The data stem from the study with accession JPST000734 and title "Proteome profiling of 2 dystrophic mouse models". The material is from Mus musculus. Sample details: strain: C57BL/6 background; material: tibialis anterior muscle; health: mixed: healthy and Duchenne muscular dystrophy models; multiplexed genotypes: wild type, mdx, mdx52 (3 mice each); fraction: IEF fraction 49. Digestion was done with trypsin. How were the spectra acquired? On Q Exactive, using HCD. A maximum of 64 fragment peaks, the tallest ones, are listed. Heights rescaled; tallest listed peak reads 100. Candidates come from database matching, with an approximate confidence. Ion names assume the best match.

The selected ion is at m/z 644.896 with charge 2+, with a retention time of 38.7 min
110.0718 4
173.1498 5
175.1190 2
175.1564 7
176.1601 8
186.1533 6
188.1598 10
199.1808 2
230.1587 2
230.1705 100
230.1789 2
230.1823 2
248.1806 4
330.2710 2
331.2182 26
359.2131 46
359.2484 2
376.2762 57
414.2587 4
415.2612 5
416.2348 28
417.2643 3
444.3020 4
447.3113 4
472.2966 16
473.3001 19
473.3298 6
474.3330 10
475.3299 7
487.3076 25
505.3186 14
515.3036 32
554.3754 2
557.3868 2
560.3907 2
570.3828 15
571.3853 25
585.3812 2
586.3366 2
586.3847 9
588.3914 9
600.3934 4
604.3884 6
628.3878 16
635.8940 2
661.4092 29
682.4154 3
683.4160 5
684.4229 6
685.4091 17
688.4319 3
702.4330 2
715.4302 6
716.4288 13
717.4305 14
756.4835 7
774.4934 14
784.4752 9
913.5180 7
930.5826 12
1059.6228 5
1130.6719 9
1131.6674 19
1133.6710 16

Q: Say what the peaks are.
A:
y1: 376.2762
y2: 505.3186
y3: 604.3884
y4: 661.4092
y5: 774.4934
y7: 930.5826
b1: 359.2131
b2: 416.2348
b3: 515.3036
b4: 628.3878
b5: 685.4091
b6: 784.4752
b7: 913.5180
y1-NH3: 359.2484
y5-H2O: 756.4835
a1: 331.2182
a3: 487.3076
a4: 600.3934
precursor-H2O++: 635.8940
tag ion: 230.1705

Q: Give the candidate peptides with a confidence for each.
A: [TMT6plex]-EGVLGVEK[TMT6plex]
ID confidence: 90%

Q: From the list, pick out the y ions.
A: y1, y2, y3, y4, y5 and y7.

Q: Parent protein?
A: AP-3 complex subunit delta-1 (Ap3d1, O54774), residues 829 to 836 (not unique: other genes encoding it, 1).